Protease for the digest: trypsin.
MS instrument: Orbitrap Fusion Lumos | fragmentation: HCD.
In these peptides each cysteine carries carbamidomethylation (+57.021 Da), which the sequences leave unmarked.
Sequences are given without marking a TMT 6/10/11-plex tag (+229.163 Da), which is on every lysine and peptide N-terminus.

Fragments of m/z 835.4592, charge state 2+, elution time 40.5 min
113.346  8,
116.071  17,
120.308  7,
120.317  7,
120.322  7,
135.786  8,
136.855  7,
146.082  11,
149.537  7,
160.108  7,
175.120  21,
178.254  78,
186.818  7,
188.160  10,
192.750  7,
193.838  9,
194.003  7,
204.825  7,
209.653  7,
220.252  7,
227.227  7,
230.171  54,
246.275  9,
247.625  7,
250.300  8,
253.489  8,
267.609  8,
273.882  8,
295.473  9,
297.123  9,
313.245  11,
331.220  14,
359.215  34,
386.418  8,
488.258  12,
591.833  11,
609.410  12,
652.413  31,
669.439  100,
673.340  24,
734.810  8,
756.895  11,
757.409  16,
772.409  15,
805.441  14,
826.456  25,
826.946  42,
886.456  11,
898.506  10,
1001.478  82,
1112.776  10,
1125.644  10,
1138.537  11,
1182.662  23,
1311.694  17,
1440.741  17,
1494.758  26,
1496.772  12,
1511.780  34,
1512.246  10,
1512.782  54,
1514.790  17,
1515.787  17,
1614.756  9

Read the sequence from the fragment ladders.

Precursor m/z 835.4592 at 2+ works out to 1668.904 Da neutral mass.

y ions in order from the C-terminus, measured from water plus a proton (19.018):
y1 175.120: +156.102 = R
y3 669.439: +494.319 = tentatively H + K(+229.16), order unknown
y5 898.506: +229.067 = tentatively D + N, order unknown
y7 1125.644: +227.138 = tentatively A + R, or L/I + N, or Q + V, order unknown
y8 1182.662: +57.018 = G
y9 1311.694: +129.032 = E
Beyond the last y ion, up to the whole peptide (MH+): 358.22 = E with the terminal +229.16

b series, read from the N-terminus, starting from a proton (1.007):
b1 359.215: +358.208 = E with the terminal +229.16
b2 488.258: +129.043 = E
b4 673.340: +185.082 = tentatively A + N, or G + Q, order unknown
b5 772.409: +99.069 = V
b6 886.456: +114.047 = N
b7 1001.478: +115.022 = D
b8 1138.537: +137.059 = H
MH+ - H2O - last b ion: 513.36 = tentatively K(+229.16) + R, order unknown

The complement of y 1125.644 lies 128.07 from b 673.340: Q
The complement of y 175.120 lies 357.26 from b 1138.537: K(+229.16)

The matched peptide reads EEGQVNDHKR and has a calculated mass of 1668.895 Da.

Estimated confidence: very strong
Interpreted peaks:
175.120,y1
230.171,cleaved tag
331.220,a1
359.215,b1
488.258,b2
591.833,y8 2+
652.413,y3-NH3
669.439,y3
673.340,b4
772.409,b5
826.456,precursor-H2O 2+
826.946,precursor-NH3 2+
886.456,b6
898.506,y5
1001.478,b7
1125.644,y7
1138.537,b8
1182.662,y8
1311.694,y9